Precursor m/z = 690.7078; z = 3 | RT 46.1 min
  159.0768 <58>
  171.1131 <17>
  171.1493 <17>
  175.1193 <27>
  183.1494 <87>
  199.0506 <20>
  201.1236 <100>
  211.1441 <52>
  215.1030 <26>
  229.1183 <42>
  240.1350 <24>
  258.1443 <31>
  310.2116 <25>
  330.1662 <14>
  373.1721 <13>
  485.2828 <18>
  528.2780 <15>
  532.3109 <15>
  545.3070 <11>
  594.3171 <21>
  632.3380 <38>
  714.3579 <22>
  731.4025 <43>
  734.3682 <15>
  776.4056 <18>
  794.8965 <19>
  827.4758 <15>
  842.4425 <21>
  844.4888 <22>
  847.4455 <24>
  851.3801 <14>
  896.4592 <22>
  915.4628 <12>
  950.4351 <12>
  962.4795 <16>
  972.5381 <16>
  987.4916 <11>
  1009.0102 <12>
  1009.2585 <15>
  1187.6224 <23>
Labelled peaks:
| m/z | ion |
|---|---|
| 175.1193 | y1 |
| 240.1350 | internal SGL-H2O |
| 258.1443 | internal SGL |
| 528.2780 | b4 |
| 545.3070 | y5 |
| 632.3380 | y6 |
| 714.3579 | b5 |
| 731.4025 | y7 |
| 842.4425 | b6 |
| 844.4888 | y8 |
| 972.5381 | y9 |
Proposed peptides:
- RIEEWKQQQLVSGLAER | 99%
Modifications: none
Calculated mass: 2069.1018 Da
Error: -0.1 ppm
Intensity explained: 26%
Cleavages seen: 9 of 16
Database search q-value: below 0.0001
Observed mass: 2069.102 Da

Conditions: This one is from Mus musculus. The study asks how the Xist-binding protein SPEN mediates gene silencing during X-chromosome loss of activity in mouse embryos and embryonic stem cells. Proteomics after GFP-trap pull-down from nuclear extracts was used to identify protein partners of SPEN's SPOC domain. The sample: material: nuclear extract; extract: GFP-trap immunoprecipitate. Peptides were generated by digestion with trypsin. Mass spectrometer: Q Exactive HF-X. Fragmentation method: HCD.